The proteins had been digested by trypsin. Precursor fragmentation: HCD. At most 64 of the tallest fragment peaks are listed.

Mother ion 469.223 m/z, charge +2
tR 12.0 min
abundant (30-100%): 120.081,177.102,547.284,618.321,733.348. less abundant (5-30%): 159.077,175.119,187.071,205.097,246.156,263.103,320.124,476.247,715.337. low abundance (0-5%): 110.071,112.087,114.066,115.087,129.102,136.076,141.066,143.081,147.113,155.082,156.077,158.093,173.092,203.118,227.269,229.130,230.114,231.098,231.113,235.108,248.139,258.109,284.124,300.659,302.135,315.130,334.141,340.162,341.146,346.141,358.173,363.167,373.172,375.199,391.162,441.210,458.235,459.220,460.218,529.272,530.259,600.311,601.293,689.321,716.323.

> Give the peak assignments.
y(1) +R (175.12), y(2) +A (246.16), y(3) +E (375.20), y(4) +T (476.25), y(5) +A (547.28), y(6) +A (618.32), y(7) +D (733.35), b(2) +GF (205.10), b(3) +D (320.12), b(4) +A (391.16), y(1)-NH3 (158.09), y(2)-NH3 (229.13), y(3)-NH3 (358.17), y(4)-H2O (458.24), y(4)-NH3 (459.22), y(4)-NH3²⁺ (230.11), y(5)-H2O (529.27), y(5)-NH3 (530.26), y(6)-H2O (600.31), y(6)-NH3 (601.29), y(6)-H2O²⁺ (300.66), y(7)-H2O (715.34), y(7)-NH3 (716.32), a(2) (177.10), a(4) (363.17), precursor-H2O²⁺ (460.22), int(AA-CO) (115.09), int(AA) (143.08), int(AT-H2O) (155.08), int(DA-CO) (159.08), int(AT) (173.09), int(DA) (187.07), int(TE) (231.10), int(FD-CO) (235.11), int(DAA) (258.11), int(FD) (263.10), int(ATE-H2O) (284.12), int(ATE) (302.14), int(FDA) (334.14), int(AATE) (373.17), Imm-R-NH3 (112.09), Imm-F (120.08)

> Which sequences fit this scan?
1) GFDAATEAR	secure, 99%

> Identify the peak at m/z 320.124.
The signal at m/z 320.124 is annotated b(3): the first 3 residues (GFD), charge 1+.

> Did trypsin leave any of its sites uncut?
Zero.

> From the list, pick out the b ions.
b2, b3 and b4.

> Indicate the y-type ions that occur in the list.
y1, y2, y3, y4, y5, y6 and y7.